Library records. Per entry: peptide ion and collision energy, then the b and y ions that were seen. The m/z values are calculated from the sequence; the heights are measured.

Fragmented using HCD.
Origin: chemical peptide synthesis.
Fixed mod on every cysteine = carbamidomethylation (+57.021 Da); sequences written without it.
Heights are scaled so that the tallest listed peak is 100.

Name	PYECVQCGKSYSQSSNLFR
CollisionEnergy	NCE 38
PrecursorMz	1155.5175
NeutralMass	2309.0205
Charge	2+
175.119 [21] y1
261.123 [93] b2
322.187 [14] y2
390.166 [100] b3
550.197 [88] b4
649.265 [18] b5
723.378 [34] y6
938.469 [44] y8
1101.532 [22] y9
1188.564 [70] y10
1316.659 [12] y11
1373.681 [38] y12
1533.711 [17] y13

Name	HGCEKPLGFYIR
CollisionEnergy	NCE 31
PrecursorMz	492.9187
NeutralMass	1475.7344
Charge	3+
175.119 [30] y1
195.088 [26] b2
288.203 [28] y2
355.158 [24] b6 2+
411.700 [16] b7 2+
433.250 [22] y7 2+
451.266 [14] y3
484.161 [34] b4
612.256 [35] b5
655.356 [100] y5
670.345 [32] y11 2+
768.440 [41] y6
865.493 [71] y7

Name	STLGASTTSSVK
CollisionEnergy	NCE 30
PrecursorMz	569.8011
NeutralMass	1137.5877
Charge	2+
147.113 [4] y1
189.087 [20] b2
246.181 [2] y2
302.171 [1] b3
333.213 [4] y3
359.193 [4] b4
390.709 [1] y8 2+
420.245 [5] y4
430.230 [2] b5
475.761 [10] y10 2+
517.262 [1] b6
521.293 [6] y5
526.285 [1] y11 2+
622.341 [11] y6
709.373 [37] y7
780.410 [24] y8
837.431 [100] y9
950.515 [34] y10

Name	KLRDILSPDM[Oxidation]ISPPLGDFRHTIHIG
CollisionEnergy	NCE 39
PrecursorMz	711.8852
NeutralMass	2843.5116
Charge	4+
189.123 [58] y2
242.186 [21] b2
257.161 [11] b4 2+
313.703 [11] b5 2+
326.182 [100] y3
370.245 [12] b6 2+
398.287 [14] b3
413.761 [36] b7 2+
439.266 [25] y4
462.287 [13] b8 2+
490.775 [20] y8 2+
513.314 [40] b4
519.801 [62] b9 2+
548.288 [9] y9 2+
593.318 [38] b10 2+
622.333 [65] b17 3+
626.398 [29] b5
633.341 [10] y11 2+
681.867 [49] y12 2+
693.376 [25] b12 2+
730.394 [90] y13 2+
739.482 [53] b6
773.910 [18] y14 2+
826.515 [72] b7
980.542 [31] y8
1038.594 [73] b9
1095.569 [15] y9
1152.591 [23] y10
1185.630 [14] b10
1362.728 [25] y12

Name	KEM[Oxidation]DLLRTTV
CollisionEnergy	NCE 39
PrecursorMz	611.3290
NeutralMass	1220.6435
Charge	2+
118.086 [8] y1
219.134 [12] y2
258.145 [18] b2
405.180 [5] b3
451.742 [7] b7 2+
476.283 [33] y4
502.266 [3] b8 2+
520.207 [9] b4
552.790 [4] b9 2+
589.367 [49] y5
633.291 [5] b5
702.451 [100] y6
746.375 [4] b6
817.478 [60] y7
964.513 [31] y8
1093.556 [27] y9

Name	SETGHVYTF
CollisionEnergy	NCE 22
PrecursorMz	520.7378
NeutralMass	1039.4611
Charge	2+
166.086 [100] y1
217.082 [51] b2
267.134 [61] y2
306.143 [1] b6 2+
318.130 [5] b3
387.674 [3] b7 2+
412.701 [4] y7 2+
430.197 [5] y3
438.198 [23] b8 2+
477.222 [2] y8 2+
529.266 [1] y4
611.278 [16] b6
666.325 [2] y5
723.346 [9] y6
774.342 [66] b7
824.394 [69] y7
875.389 [90] b8
953.436 [2] y8

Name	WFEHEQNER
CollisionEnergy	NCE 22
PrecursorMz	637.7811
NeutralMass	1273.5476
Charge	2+
175.119 [36] y1
304.162 [7] y2
334.155 [53] b2
406.686 [39] y6 2+
418.204 [14] y3
463.198 [33] b3
471.207 [100] y7 2+
544.741 [92] y8 2+
546.263 [37] y4
600.257 [28] b4
675.306 [61] y5
729.299 [23] b5
812.365 [80] y6
857.358 [8] b6
941.407 [90] y7
971.401 [3] b7
1088.476 [15] y8